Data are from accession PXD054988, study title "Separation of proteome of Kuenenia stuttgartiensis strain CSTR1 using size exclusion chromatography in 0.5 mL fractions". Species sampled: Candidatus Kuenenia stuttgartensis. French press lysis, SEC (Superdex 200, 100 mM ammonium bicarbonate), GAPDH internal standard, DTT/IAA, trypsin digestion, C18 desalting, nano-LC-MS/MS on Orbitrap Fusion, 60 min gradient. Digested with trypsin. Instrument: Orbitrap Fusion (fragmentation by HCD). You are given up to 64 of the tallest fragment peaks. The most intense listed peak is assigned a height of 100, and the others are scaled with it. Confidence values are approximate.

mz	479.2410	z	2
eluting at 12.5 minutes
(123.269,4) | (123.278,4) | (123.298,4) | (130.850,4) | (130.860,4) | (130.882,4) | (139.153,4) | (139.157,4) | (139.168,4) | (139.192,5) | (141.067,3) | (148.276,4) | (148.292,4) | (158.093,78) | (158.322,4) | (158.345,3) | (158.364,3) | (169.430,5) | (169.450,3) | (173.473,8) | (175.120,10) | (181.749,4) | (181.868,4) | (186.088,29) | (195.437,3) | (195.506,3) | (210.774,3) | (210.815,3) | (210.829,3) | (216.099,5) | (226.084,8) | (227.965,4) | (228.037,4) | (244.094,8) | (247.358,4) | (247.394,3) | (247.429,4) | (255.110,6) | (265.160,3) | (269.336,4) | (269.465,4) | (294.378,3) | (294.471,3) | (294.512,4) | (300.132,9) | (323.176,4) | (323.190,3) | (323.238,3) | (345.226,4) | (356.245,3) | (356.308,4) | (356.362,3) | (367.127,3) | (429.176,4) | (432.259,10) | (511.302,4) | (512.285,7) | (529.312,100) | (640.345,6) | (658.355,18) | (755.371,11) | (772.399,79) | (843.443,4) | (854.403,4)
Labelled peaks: 175.12 y1 +R, 345.23 y3 +GI, 432.26 y4 +S, 529.31 y5 +P, 265.16 y5²⁺, 658.36 y6 +E, 772.40 y7 +N, 843.44 y8 +A, 186.09 b2 +(cam)-GA, 300.13 b3 +N, 429.18 b4 +E, 511.30 y5-H2O, 512.29 y5-NH3, 640.35 y6-H2O, 755.37 y7-NH3, 158.09 a2, 216.10 internal NE-CO, 226.08 internal NE-H2O, 244.09 internal NE
Best hit: (cam)-GANEPSGIR
Confidence: good
Other candidates: none found
Mods: carbamidomethylation on the N-terminus
Monoisotopic mass: 956.4676 Da
Precursor error: -0.1 ppm
Matched intensity: 69%
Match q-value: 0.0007
Source protein: Serine hydroxymethyltransferase (glyA, A0A2C9CE24)
Organism: Kuenenia stuttgartiensis